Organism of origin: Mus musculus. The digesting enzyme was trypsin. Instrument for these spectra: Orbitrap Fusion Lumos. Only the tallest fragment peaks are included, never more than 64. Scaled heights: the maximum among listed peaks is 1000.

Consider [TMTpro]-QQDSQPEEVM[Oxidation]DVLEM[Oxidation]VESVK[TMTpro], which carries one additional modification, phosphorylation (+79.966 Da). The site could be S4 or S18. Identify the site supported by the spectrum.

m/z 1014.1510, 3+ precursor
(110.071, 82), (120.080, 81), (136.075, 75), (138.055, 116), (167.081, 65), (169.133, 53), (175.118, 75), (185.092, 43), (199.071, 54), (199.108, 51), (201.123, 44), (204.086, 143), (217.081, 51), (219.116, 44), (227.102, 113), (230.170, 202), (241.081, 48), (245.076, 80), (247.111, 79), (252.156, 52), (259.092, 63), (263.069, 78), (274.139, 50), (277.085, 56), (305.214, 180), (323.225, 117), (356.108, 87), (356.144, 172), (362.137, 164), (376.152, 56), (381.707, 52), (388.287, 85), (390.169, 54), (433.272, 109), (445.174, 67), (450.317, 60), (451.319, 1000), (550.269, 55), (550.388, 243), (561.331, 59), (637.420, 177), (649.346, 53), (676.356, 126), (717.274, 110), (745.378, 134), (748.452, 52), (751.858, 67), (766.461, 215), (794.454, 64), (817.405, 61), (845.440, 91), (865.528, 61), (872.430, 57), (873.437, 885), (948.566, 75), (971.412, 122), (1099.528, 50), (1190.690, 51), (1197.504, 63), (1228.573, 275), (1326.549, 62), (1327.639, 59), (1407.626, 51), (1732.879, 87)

Site assignment: S4 ([TMTpro]-QQDS[Phospho]QPEEVM[Oxidation]DVLEM[Oxidation]VESVK[TMTpro]). Judged by y3+ at 637.420, y4+ at 766.461 and b5+ at 971.412, the fit is to S4 and not to S18.

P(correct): 99%
Assignments: y1+ (451.319); b5-H3PO4+ (873.437); b8-H3PO4+ (1228.573); y2+ (550.388); y4+ (766.461); cleaved tag (305.214); y3+ (637.420); internal-PEE (356.144); internal-VM[Oxidation]D (362.137); b4-H3PO4+ (745.378); b3+ (676.356); b5+ (971.412); internal-PE (227.102); internal-PEEVM[Oxidation]D (717.274); b1+ (433.272); internal-VM[Oxidation] (247.111); internal-M[Oxidation]D (263.069); y6-CH4SO+ (948.566); internal-EE (259.092); b7+ (1197.504); b8+ (1326.549); y5+ (865.528); b9-H3PO4+ (1327.639); b2+ (561.331); internal-EM[Oxidation] (277.085); internal-EVM[Oxidation] (376.152); internal-ES-H2O (199.071); internal-LEM[Oxidation] (390.169); y4-H2O+ (748.452); internal-ES (217.081); internal-PE-CO (199.108); y8-CH4SO+ (1190.690); internal-EE-H2O (241.081); internal-VM[Oxidation]-CO (219.116)